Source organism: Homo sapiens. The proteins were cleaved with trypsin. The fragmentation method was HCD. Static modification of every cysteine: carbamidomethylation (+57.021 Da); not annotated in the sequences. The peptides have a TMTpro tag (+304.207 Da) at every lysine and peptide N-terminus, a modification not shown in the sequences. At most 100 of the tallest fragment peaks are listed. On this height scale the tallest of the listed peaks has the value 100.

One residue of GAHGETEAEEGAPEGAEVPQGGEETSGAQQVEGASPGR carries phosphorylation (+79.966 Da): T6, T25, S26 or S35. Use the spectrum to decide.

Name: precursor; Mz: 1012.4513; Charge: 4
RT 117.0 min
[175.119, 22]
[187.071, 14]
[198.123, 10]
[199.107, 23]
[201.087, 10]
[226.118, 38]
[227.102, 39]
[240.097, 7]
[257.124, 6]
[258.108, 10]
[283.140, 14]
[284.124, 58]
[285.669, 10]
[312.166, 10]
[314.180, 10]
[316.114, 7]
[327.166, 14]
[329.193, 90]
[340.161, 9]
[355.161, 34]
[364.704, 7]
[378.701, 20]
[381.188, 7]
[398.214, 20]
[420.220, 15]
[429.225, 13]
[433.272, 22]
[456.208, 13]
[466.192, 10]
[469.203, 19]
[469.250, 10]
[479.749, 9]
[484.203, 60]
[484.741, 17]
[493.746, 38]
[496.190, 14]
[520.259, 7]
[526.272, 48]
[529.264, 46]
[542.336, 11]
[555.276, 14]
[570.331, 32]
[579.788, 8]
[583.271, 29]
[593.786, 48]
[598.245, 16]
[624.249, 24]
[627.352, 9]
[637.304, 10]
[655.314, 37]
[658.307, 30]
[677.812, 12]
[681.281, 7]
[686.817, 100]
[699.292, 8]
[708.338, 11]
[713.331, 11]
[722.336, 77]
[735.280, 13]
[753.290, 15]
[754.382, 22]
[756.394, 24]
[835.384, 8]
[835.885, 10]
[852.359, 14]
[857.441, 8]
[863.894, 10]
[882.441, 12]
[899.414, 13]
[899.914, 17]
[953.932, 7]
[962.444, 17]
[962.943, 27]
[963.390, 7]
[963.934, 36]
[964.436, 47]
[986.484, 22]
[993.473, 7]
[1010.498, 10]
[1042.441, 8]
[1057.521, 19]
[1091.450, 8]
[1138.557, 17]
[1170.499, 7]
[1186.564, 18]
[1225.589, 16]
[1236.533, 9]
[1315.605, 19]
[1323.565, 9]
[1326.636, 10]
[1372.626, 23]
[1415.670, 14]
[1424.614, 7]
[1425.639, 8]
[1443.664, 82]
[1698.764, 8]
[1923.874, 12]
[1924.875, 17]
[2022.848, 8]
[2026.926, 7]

Modification at S35 explains y6 at 624.249, y7 at 753.290 and y8 at 852.359; modification at S26 does not. With the modification on S35 there is a fit to y6 at 624.249, y7 at 753.290 and y8 at 852.359; with it on T25 there is not. The site that agrees with b11^2 at 686.817, b12^2 at 722.336 and b12 at 1443.664 is S35 and not T6. The peptide is GAHGETEAEEGAPEGAEVPQGGEETSGAQQVEGAS(+79.97)PGR, with the modification on S35.

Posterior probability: 99%
Ion assignments: {"y1": 175.119, "y3": 329.193, "y4": 496.190, "y6": 624.249, "y7": 753.290, "y8": 852.359, "y12": 1236.533, "y13": 1323.565, "y14": 1424.614, "b2": 433.272, "b3": 570.331, "b3^2": 285.669, "b4": 627.352, "b4^2": 314.180, "b5": 756.394, "b5^2": 378.701, "b6": 857.441, "b6^2": 429.225, "b7": 986.484, "b7^2": 493.746, "b8": 1057.521, "b8^2": 529.264, "b9": 1186.564, "b9^2": 593.786, "b10": 1315.605, "b10^2": 658.307, "b11": 1372.626, "b11^2": 686.817, "b12": 1443.664, "b12^2": 722.336, "b14^2": 835.384, "b15^2": 863.894, "b16^2": 899.414, "b17^2": 963.934, "y3-17": 312.166, "y4-98": 398.214, "y5-98": 469.250, "y6-98": 526.272, "y7-98": 655.314, "y7-18": 735.280, "y8-98": 754.382, "y9-98": 882.441, "y9-17": 963.390, "y10-98": 1010.498, "y10-17": 1091.450, "y12-98": 1138.557, "y13-98": 1225.589, "y14-98": 1326.636, "y18-98": 1698.764, "y20-98": 1923.874, "y20-98^2": 962.444, "b6-18^2": 420.220, "b7-18^2": 484.741, "b8-18^2": 520.259, "b11-18^2": 677.812, "b12-18^2": 713.331, "a3": 542.336, "a12": 1415.670, "int(GE)": 187.071, "int(PQ-28)": 198.123, "int(PE-28)": 199.107, "int(EA)": 201.087, "int(PQ)": 226.118, "int(PE)": 227.102, "int(EGA-18)": 240.097, "int(QQ)": 257.124, "int(EGA)": 258.108, "int(PQG)": 283.140, "int(PEG)": 284.124, "int(EEG)": 316.114, "int(PQGG)": 340.161, "int(EGAP)": 355.161, "int(PQGGE)": 469.203, "int(PEGAE)": 484.203, "int(PEGAEV)": 583.271, "int(PQGGEE)": 598.245, "b14^2 13C": 835.885, "b16^2 13C": 899.914, "y20-98^2 13C": 962.943, "b17^2 13C": 964.436, "y20-98 13C": 1924.875}